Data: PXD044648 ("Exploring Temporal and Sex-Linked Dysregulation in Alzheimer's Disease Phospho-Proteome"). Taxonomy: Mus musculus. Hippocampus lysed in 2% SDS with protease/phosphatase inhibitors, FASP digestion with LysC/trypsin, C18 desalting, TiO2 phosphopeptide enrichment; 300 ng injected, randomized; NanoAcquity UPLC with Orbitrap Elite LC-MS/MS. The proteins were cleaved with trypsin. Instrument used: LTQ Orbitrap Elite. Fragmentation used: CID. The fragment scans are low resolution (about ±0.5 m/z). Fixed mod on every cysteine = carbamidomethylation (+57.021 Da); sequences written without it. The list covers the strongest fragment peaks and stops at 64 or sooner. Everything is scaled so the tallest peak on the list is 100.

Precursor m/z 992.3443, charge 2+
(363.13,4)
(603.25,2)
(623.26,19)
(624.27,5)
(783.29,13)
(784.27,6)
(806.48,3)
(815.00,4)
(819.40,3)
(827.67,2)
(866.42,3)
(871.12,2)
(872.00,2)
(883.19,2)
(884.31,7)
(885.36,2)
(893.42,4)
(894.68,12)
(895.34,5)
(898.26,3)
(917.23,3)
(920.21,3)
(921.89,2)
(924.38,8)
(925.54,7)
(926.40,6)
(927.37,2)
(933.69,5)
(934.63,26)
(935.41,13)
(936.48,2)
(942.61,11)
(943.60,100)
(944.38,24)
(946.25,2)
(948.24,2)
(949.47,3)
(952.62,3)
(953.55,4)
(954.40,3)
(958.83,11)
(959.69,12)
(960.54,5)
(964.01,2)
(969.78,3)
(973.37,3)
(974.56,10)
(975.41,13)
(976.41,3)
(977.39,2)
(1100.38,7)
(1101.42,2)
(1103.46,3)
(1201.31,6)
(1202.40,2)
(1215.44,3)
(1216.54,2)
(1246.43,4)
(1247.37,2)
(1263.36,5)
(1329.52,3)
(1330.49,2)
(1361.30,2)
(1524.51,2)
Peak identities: 943.60 precursor-H3PO4++; 623.26 y5; 783.29 y6; 1100.38 y9; 884.31 b8; 1201.31 b11; 784.27 y6 M+1; 1263.36 b12-H3PO4; 624.27 y5 M+1; 363.13 y3; 898.26 y7; 1215.44 y10; 1329.52 y11; 1103.46 b11-H3PO4; 1101.42 y9 M+1; 885.36 b8 M+1; 1330.49 y11 M+1; 1361.30 b12; 1216.54 y10 M+1; 1202.40 b11 M+1
Leading candidate: GSLDS(+79.97)DNDDSDCPYSEK (fairly high)
PTMs: phosphorylation on S5
Monoisotopic mass: 1982.6725 Da
Error: +0.8 ppm
Matched intensity: 44%
Backbone bonds with an ion: 7 of 16
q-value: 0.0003
From protein: Electrogenic sodium bicarbonate cotransporter 1 (Slc4a4, O88343)
Protein's organism: Mus musculus
Order not shown by the fragments: G1-D6, D9-S10, P13-Y14, S15-K17